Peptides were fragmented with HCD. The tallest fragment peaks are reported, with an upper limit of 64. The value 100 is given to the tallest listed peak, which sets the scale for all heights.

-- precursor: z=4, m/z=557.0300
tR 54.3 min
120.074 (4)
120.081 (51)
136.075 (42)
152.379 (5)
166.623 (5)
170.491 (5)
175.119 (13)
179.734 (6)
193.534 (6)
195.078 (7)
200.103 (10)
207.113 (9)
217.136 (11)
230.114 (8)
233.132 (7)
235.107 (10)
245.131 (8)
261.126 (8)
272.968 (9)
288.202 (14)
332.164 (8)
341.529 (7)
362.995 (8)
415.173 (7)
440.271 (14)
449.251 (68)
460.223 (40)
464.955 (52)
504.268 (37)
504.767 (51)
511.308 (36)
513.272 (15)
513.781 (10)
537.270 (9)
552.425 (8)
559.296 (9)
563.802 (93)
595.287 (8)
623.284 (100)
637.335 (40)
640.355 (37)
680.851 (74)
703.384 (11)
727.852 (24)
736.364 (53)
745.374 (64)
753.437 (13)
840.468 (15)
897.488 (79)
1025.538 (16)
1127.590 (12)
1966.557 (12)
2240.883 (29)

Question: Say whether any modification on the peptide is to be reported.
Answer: Yes, it bears oxidation on M1.

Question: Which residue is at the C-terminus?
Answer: Arginine, written R.

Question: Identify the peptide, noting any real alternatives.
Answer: M[+15.9949]LAQYIESFTQGSIEAHKR (99%)

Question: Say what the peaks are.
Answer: 120.081: imm. F; 136.075: imm. Y; 175.119: y1; 200.103: internal AQ; 207.113: internal SF-CO; 230.114: internal TQ; 233.132: a2; 235.107: internal SF; 261.126: b2; 332.164: b3; 440.271: y3; 449.251: y8^2+; 460.223: b4; 504.268: y9-H2O^2+; 504.767: y9-NH3^2+; 511.308: y4; 513.272: y9^2+; 563.802: y10^2+; 595.287: a5; 623.284: b5; 637.335: y11^2+; 640.355: y5; 680.851: y12^2+; 736.364: b6; 745.374: y13^2+; 753.437: y6; 840.468: y7; 897.488: y8; 1025.538: y9

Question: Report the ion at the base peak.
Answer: Identity of m/z 623.284: b5 - the first 5 residues (MLAQY), charge 1+.

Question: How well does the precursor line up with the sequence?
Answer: The calculated value is m/z 557.0309, and the resulting error is -1.7 ppm.

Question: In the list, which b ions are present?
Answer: b2, b3, b4, b5 and b6.